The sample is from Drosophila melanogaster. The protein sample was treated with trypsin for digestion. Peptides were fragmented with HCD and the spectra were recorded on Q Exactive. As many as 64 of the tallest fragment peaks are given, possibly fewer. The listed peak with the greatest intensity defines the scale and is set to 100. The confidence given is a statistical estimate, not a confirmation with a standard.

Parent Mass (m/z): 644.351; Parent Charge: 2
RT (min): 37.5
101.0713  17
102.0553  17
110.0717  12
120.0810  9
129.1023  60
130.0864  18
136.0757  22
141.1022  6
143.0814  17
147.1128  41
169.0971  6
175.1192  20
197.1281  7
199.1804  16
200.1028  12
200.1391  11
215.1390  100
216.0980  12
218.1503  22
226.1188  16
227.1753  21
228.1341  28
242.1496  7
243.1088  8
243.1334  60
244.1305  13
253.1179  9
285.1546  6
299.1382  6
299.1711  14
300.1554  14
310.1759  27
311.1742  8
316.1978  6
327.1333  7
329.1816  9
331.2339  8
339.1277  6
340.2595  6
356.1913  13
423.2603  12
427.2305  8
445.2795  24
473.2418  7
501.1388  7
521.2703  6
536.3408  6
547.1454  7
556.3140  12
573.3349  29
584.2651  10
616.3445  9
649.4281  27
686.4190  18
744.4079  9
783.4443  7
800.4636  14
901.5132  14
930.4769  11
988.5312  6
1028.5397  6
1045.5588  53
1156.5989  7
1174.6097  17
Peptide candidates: {"IEGSTNIQNIAK": "secure, 99%"}
Calculated mass: 1286.6830 Da
Bonds covered: 11 of 11
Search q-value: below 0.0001
Order not shown by the fragments: none
Matched peaks:
* 101.0713 = immonium Q
* 102.0553 = immonium E
* 129.1023 = y1-H2O
* 130.0864 = y1-NH3
* 147.1128 = y1
* 200.1391 = y2-H2O
* 215.1390 = a2
* 216.0980 = int TN
* 218.1503 = y2
* 228.1341 = int NI
* 242.1496 = int IQ
* 243.1088 = int QN
* 243.1334 = b2
* 299.1711 = int NIA
* 300.1554 = b3
* 311.1742 = int TNI-H2O
* 329.1816 = int TNI
* 331.2339 = y3
* 356.1913 = int NIQ
* 427.2305 = int QNIA
* 445.2795 = y4
* 556.3140 = y5-NH3
* 573.3349 = y5
* 584.2651 = b6-H2O
* 686.4190 = y6
* 783.4443 = y7-NH3
* 800.4636 = y7
* 901.5132 = y8
* 988.5312 = y9
* 1028.5397 = y10-NH3
* 1045.5588 = y10
* 1156.5989 = y11-H2O
* 1174.6097 = y11